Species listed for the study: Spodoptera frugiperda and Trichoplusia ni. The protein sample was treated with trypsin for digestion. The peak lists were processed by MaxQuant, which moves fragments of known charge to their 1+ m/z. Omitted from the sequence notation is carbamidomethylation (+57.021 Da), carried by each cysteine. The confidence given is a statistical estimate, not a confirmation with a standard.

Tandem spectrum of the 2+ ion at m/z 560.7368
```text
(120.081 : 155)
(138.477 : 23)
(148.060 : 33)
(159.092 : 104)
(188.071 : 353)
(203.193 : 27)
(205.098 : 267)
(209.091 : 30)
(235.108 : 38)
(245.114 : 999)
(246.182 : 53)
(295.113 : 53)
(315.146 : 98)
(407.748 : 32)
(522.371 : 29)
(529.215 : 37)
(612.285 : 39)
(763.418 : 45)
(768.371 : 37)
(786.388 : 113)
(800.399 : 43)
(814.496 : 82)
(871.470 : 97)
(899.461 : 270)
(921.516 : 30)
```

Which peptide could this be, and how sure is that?
FSFM[Oxidation]FAEPE
Confidence: 0.99
Other possibilities: none

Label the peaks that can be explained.
y2 (245.114), imm F (120.081), internal FM[Oxidation] (295.113), b5-CH4SO (612.285), b2 (235.108), b4 (529.215), y1 (148.060)

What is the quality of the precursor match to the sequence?
The theoretical value, m/z 560.7364, yields a relative error of +0.7 ppm.

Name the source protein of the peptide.
TP53-binding protein 1 isoform X1 (LOC118274254, A0A9R0EP18, Spodoptera frugiperda), residues 1213 to 1221; it is shared, with other genes numbering 1.

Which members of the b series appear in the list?
b2 and b4.

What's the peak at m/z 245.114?
m/z 245.114 represents y2, namely the last 2 residues (PE), charge 1+.